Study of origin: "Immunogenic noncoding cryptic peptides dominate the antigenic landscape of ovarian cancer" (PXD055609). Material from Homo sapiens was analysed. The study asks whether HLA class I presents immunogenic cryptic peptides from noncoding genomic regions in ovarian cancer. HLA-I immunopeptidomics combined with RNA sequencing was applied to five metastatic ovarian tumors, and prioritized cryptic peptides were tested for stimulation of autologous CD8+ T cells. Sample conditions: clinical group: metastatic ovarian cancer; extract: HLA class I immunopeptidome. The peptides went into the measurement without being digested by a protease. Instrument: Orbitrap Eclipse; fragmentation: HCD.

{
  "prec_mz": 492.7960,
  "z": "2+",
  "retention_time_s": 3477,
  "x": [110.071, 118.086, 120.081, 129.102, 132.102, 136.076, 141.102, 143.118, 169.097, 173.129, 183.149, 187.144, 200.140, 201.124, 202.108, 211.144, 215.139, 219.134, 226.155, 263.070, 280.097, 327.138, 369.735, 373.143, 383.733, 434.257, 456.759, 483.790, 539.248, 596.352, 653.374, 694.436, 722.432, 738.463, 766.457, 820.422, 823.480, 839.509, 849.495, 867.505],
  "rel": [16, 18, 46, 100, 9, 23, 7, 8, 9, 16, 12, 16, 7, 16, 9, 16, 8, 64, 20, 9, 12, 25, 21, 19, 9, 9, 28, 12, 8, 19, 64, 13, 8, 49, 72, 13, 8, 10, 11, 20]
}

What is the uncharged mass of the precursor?
Taking the proton mass 1.00728 off the m/z and then multiplying by 2 gives 983.577 Da.

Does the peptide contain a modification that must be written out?
No, nothing to report.

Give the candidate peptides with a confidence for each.
TPRIQGLTV
Posterior probability: 99%

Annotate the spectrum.
118.086	y1+
201.124	y2-H2O+
219.134	y2+
383.733	b7++
434.257	b8++
483.790	precursor-H2O++
596.352	b5+
653.374	b6+
738.463	a7+
766.457	b7+
839.509	a8+
849.495	b8-H2O+
867.505	b8+

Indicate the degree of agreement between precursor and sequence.
Since the calculated m/z is 492.7955, the error works out to +1.1 ppm.

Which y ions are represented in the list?
y1 and y2.

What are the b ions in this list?
b5, b6, b7 and b8.

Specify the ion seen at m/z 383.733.
m/z 383.733 is assigned as b7++, that is, the first 7 residues (TPRIQGL), charge 2+.